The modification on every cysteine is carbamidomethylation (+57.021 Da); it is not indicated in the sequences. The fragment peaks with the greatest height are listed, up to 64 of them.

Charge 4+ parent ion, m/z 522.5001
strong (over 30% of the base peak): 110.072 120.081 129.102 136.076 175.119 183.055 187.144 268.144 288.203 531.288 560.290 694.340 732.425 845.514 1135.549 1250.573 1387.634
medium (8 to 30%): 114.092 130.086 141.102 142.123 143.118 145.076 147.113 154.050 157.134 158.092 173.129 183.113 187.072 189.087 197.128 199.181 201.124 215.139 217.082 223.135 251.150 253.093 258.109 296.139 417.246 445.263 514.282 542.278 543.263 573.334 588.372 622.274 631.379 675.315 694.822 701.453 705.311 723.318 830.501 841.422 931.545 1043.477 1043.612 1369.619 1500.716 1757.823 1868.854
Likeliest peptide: LSEGEALHDFIAEDN(+0.98)RNR [fairly high]; or LSEGEALHDFIAEDNRN(+0.98)R [very low]
Localization is not certain.
Molecular formula: C87H135N27O33 | Error: -0.1 ppm | Share of listed intensity explained: 39% | Bond coverage: 10 of 17 | Precursor neutral mass: 2085.971 Da
Peak identities (top candidate):
| m/z | ion |
|---|---|
| 120.08 | immonium F |
| 110.07 | immonium H |
| 560.29 | y4+ |
| 175.12 | y1+ |
| 1250.57 | y10+ |
| 1135.55 | y9+ |
| 1387.63 | y11+ |
| 173.13 | a2+ |
| 1757.82 | y15+ |
| 201.12 | b2+ |
| 543.26 | y4-NH3+ |
| 1500.72 | y12+ |
| 1369.62 | y11-H2O+ |
| 223.14 | y3++ |
| 542.28 | y4-H2O+ |
| 258.11 | internal-GEA |
| 158.09 | y1-NH3+ |
| 675.32 | y5+ |
| 1868.85 | y16-H2O+ |
| 183.11 | b2-H2O+ |
| 445.26 | y3+ |

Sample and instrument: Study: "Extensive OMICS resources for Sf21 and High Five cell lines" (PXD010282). Species listed for the study: Spodoptera frugiperda and Trichoplusia ni. Sample details: strain: Sf21; material: cells; extract: tryptic peptides, high pH reversed-phase prefractionated; method: MaxQuant Andromeda peak list, HCD FTMS. The proteins underwent trypsin digestion. These are deconvoluted peaks, so an ion of higher charge, the precursor included, can appear at its 1+ m/z.